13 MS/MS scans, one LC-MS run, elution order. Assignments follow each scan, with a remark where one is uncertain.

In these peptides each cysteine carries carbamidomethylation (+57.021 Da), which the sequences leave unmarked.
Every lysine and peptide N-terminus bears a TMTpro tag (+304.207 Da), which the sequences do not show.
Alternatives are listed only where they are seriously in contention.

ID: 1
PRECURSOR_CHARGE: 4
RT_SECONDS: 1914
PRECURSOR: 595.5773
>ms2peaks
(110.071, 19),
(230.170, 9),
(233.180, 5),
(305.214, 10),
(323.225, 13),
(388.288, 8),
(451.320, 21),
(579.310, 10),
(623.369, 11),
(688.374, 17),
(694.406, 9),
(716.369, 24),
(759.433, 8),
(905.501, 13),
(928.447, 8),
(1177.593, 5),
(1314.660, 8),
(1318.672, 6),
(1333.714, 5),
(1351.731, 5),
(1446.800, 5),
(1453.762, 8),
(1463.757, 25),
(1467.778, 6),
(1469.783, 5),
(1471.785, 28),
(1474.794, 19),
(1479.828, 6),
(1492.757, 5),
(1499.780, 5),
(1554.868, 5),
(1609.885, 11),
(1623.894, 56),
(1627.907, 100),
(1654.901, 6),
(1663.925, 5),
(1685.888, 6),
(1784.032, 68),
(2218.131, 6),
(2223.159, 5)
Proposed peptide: E[-18.0106]YHPDKNPNAGDK 0.85
Calculated mass: 2378.2800 Da | Bond coverage: 7 of 12 | Stretches of unproven order: E1-Y2, P4-D5, K6-N7, P8-N9, G11-D12
Fragment annotation: 110.071 (imm(H)), 305.214 (whole tag), 451.320 (y1), 579.310 (b2), 623.369 (y3), 688.374 (a3), 694.406 (y4), 716.369 (b3), 759.433 (int PDKN), 905.501 (y6), 928.447 (b5), 1446.800 (a7), 1474.794 (b7), 1663.925 (y10), 1685.888 (b9)

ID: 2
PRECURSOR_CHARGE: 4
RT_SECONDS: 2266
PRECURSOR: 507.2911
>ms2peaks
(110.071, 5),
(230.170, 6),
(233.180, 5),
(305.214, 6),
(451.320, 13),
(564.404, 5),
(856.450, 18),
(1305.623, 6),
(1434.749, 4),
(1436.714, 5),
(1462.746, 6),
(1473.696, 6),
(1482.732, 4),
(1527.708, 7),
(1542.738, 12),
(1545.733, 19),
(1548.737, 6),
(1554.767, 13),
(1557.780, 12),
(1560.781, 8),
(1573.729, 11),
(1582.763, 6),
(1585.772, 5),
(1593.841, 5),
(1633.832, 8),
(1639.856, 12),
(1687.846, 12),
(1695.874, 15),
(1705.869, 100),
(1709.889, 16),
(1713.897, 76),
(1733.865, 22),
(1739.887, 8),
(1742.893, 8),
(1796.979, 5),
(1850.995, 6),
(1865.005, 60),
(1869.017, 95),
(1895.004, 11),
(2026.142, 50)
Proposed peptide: KCSTPEEIK with a sodium ion in place of a proton (+21.982 Da); the site is not settled 0.30
Fragment annotation: 305.214 (whole tag), 451.320 (y1), 564.404 (y2), 1434.749 (a7), 1462.746 (b7), 2026.142 (parent)

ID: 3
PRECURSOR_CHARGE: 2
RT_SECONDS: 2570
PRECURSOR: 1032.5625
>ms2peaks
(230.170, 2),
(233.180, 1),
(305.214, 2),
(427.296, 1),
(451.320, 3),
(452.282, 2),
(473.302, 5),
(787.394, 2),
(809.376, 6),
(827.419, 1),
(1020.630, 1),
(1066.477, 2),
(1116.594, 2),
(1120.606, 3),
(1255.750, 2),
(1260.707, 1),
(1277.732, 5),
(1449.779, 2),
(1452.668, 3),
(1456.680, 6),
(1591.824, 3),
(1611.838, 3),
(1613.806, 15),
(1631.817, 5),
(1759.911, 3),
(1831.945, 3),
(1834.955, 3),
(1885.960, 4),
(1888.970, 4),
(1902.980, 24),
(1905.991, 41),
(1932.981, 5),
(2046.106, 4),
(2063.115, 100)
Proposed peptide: FYGDQEKDK with a sodium ion in place of a proton (+21.982 Da); the site is not settled 0.40
Fragment annotation: 305.214 (whole tag), 451.320 (y1), 452.282 (b1), 787.394 (b4), 1066.477 (b6), 1260.707 (y5-NH3), 1277.732 (y5), 1449.779 (y7), 1613.806 (b8)

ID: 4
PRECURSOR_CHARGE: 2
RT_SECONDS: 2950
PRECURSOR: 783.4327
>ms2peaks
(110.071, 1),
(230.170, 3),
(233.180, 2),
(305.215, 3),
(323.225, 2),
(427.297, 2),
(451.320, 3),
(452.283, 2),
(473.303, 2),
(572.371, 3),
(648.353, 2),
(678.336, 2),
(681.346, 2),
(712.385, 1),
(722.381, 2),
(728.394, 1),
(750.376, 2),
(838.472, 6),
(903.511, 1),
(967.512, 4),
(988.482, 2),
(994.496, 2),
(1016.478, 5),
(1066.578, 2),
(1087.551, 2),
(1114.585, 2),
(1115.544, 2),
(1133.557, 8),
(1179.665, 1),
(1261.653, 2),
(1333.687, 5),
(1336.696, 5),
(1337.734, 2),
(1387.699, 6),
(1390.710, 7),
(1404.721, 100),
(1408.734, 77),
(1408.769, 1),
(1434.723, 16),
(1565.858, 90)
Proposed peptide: FFEHEVK with a sodium ion in place of a proton (+21.982 Da) (unlocalised) 0.40
Fragment annotation: 110.071 (imm(H)), 305.215 (whole tag), 451.320 (y1), 452.283 (b1), 728.394 (b3), 838.472 (y4), 967.512 (y5), 988.482 (a5), 1016.478 (b5), 1087.551 (a6), 1114.585 (y6), 1115.544 (b6), 1565.858 (parent)

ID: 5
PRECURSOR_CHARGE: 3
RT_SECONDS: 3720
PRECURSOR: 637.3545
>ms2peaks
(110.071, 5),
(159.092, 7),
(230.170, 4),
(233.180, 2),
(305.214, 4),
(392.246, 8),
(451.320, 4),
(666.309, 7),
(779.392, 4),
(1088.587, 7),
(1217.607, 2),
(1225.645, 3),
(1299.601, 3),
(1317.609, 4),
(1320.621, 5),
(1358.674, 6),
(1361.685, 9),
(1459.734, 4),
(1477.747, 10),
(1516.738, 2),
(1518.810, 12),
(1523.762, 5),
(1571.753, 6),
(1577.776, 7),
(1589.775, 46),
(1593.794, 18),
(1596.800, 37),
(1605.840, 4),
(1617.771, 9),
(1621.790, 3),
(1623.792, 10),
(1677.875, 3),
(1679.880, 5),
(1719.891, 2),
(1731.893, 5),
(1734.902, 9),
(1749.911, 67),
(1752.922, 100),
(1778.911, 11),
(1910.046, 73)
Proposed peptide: no reliable match

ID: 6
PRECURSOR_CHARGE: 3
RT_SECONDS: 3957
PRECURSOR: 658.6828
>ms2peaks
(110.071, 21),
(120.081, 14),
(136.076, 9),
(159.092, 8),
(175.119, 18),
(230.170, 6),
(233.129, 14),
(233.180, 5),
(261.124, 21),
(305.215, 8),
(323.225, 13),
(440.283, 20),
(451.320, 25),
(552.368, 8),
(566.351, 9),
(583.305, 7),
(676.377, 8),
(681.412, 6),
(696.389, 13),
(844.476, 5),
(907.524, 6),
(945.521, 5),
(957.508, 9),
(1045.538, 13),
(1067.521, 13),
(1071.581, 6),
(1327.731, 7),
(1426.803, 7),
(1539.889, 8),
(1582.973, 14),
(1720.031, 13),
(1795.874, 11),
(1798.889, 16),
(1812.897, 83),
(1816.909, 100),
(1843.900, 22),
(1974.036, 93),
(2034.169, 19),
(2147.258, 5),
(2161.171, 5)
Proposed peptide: NFILDQTNVSAAAQR and a sodium ion in place of a proton (+21.982 Da), position not fixed by the fragments 0.40
Fragment annotation: 120.081 (imm(F)), 175.119 (y1), 305.215 (whole tag), 1045.538 (y10), 1974.036 (parent)

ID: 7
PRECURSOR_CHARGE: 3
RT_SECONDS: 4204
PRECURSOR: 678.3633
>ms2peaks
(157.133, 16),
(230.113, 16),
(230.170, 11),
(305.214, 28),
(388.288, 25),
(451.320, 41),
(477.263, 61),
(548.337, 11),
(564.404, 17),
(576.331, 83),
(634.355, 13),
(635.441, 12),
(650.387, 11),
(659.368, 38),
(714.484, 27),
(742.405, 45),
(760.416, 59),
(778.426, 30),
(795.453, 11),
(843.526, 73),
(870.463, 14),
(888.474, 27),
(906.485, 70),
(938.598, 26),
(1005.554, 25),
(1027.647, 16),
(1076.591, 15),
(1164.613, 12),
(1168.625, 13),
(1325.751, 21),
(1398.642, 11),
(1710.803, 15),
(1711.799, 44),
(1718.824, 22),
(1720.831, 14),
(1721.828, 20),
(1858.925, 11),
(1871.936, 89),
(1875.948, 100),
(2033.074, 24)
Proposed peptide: no reliable match

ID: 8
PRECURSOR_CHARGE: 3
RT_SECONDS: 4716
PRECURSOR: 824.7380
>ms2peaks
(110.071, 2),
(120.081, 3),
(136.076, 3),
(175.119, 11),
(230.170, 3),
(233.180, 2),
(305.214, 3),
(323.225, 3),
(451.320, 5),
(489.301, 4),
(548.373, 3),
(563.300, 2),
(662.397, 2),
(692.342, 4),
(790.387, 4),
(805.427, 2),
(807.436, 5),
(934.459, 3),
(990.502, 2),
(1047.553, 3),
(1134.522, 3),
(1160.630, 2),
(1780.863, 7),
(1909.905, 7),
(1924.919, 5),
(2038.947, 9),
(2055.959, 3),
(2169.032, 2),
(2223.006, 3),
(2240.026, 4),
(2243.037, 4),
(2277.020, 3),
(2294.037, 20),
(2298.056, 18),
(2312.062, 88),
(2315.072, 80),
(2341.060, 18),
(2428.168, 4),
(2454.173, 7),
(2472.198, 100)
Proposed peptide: unidentified

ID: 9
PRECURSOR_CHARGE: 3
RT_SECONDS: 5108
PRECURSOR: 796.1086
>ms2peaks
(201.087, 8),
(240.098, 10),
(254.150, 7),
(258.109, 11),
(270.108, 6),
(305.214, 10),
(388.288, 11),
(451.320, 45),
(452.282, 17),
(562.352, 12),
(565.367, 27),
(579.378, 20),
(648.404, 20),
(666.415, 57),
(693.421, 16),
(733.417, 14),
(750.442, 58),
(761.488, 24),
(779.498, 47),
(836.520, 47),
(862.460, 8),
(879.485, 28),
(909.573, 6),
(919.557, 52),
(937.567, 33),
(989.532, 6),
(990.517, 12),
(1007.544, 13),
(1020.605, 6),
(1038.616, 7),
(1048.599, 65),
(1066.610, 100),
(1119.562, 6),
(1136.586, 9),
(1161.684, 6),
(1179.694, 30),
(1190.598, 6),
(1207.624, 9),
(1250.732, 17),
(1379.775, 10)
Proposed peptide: FITLGTEIAEQEGNQK 0.99
Calculated mass: 2385.3037 Da | Bond coverage: 15 of 15 | Stretches of unproven order: none
Fragment annotation: 201.087 (int AE), 240.098 (int EQ-H2O), 258.109 (int EQ), 305.214 (whole tag), 451.320 (y1), 452.282 (b1), 562.352 (y2-NH3), 565.367 (b2), 579.378 (y2), 648.404 (b3-H2O), 666.415 (b3), 693.421 (y3), 733.417 (y4-NH3), 750.442 (y4), 761.488 (b4-H2O), 779.498 (b4), 836.520 (b5), 862.460 (y5-NH3), 879.485 (y5), 909.573 (a6), 919.557 (b6-H2O), 937.567 (b6), 989.532 (y6-H2O), 990.517 (y6-NH3), 1007.544 (y6), 1038.616 (a7), 1048.599 (b7-H2O), 1066.610 (b7), 1119.562 (y7-NH3), 1136.586 (y7), 1161.684 (b8-H2O), 1179.694 (b8), 1190.598 (y8-NH3), 1207.624 (y8), 1250.732 (b9), 1379.775 (b10)

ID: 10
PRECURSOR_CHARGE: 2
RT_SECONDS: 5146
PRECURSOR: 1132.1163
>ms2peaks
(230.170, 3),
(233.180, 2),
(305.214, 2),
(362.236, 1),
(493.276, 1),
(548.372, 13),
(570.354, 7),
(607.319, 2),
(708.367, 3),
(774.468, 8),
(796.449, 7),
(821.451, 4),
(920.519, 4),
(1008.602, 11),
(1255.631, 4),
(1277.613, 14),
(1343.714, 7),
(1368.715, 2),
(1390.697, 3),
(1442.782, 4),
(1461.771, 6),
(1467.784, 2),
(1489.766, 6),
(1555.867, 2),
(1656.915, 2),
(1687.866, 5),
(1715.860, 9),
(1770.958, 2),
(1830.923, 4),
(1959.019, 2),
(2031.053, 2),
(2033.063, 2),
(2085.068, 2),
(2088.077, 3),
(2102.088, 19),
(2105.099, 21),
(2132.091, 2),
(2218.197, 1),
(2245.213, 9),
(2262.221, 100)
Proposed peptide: GMNTLVGYDLVPEPK plus a sodium ion in place of a proton (+21.982 Da), site not determined 0.90
Fragment annotation: 305.214 (whole tag), 362.236 (b1), 493.276 (b2), 548.372 (y2), 607.319 (b3), 708.367 (b4), 774.468 (y4), 821.451 (b5), 920.519 (b6), 1277.613 (b9), 1343.714 (y9), 1390.697 (b10), 1442.782 (y10), 1461.771 (a11), 1489.766 (b11), 1555.867 (y11), 1656.915 (y12), 1687.866 (a13), 1715.860 (b13), 1770.958 (y13)

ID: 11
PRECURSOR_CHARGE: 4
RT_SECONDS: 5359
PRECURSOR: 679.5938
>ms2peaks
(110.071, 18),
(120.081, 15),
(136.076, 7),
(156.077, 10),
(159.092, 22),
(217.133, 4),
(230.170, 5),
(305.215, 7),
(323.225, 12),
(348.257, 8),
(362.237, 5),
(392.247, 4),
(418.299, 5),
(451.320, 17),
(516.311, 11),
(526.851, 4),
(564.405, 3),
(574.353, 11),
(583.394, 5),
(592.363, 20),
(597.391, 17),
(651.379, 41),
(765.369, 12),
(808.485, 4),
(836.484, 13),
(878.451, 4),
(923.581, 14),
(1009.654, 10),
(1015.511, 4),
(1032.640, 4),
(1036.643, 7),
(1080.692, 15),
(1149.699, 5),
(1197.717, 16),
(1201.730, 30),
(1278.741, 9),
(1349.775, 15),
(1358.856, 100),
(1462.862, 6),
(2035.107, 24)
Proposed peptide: SLSPFWGEEYTVHLPLDFHH 0.90
Calculated mass: 2714.3454 Da | Bond coverage: 7 of 19 | Stretches of unproven order: L2-S3, P4-F5, W6-V12, P15-H19
Fragment annotation: 110.071 (imm(H)), 120.081 (imm(F)), 136.076 (imm(Y)), 156.077 (y1), 159.092 (imm(W)), 305.215 (whole tag), 392.247 (b1), 574.353 (b3-H2O), 592.363 (b3), 765.369 (y6), 808.485 (a5), 836.484 (b5), 878.451 (y7), 1015.511 (y8)

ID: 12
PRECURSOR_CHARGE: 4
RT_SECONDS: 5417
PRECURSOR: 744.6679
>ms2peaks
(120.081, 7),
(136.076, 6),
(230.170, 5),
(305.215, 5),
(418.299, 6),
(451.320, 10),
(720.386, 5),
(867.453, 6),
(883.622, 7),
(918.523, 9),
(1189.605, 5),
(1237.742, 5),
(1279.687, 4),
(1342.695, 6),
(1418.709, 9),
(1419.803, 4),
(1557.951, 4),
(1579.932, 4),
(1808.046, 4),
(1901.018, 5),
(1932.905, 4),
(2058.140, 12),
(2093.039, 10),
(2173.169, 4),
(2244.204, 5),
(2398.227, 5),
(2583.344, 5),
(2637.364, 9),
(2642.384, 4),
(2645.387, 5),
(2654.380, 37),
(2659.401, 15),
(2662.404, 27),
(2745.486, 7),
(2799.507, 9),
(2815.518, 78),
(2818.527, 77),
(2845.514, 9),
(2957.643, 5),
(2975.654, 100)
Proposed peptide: LGGSLADSYLDEGFLLDKK with a sodium ion in place of a proton (+21.982 Da) (unlocalised) 0.40
Fragment annotation: 120.081 (imm(F)), 136.076 (imm(Y)), 305.215 (whole tag), 418.299 (b1), 451.320 (y1), 883.622 (y2), 918.523 (b7), 1279.687 (y18++), 1418.709 (b11), 1557.951 (y8), 1808.046 (y10), 2058.140 (y12), 2093.039 (b17), 2173.169 (y13), 2244.204 (y14), 2975.654 (parent)

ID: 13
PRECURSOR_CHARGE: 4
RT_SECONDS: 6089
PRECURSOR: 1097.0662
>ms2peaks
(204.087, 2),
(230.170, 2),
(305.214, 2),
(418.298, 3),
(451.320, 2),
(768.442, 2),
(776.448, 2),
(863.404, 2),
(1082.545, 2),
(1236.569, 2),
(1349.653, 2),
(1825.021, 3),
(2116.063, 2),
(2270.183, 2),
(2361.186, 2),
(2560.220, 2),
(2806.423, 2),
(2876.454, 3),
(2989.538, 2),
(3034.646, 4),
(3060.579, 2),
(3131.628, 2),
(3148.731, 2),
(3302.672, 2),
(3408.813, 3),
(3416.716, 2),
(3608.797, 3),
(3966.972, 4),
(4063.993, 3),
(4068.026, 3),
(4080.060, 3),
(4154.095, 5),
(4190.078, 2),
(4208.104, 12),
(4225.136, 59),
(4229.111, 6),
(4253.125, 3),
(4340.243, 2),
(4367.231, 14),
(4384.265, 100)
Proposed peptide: no confident match

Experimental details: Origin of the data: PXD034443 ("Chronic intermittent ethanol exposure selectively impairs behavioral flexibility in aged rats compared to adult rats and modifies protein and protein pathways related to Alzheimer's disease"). Material from Rattus norvegicus was analysed. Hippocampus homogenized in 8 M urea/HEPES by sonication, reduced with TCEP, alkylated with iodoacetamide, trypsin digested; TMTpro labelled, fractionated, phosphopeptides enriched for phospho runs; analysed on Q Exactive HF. Recorded for this sample: material: hippocampus; time: aged (70 weeks old at start); tmt mix: ethanol gavage and water gavage rats; fraction: 6. Peptides were generated by digestion with trypsin. The instrument used was Q Exactive HF.